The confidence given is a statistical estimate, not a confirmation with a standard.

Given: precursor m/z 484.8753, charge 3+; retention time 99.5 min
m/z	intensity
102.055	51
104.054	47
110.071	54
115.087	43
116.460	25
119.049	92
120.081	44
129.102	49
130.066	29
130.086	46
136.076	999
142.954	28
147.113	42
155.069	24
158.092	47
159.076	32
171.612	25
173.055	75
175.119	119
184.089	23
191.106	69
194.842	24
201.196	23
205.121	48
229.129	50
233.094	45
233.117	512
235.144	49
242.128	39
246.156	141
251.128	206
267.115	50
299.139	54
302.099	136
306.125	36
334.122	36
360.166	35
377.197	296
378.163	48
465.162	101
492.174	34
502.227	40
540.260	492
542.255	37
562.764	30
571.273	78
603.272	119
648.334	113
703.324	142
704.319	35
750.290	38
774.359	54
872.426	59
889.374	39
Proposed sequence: N[+0.9840]GEYVDAYYMAR
How sure: 0.98
Elemental formula: C64H89N15O22S | Calculated monoisotopic mass: 1451.6027 Da | Backbone bonds with an ion: 10 of 11 | Neutral mass: 1451.604 Da | Residues whose order the peaks leave open: N1-G2
Peaks accounted for: 102.06 is E immonium, 104.05 is M immonium, 136.08 is Y immonium, 158.09 is y(1)-NH3, 173.06 is b(2), 175.12 is y(1), 229.13 is y(2)-NH3, 246.16 is y(2), 302.10 is b(3), 360.17 is y(3)-NH3, 377.20 is y(3), 378.16 is internal-YVD, 465.16 is b(4), 540.26 is y(4), 703.32 is y(5), 750.29 is b(7), 774.36 is y(6), 889.37 is y(7)

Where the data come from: Proteolysis: trypsin. Acquired on Q Exactive with HCD.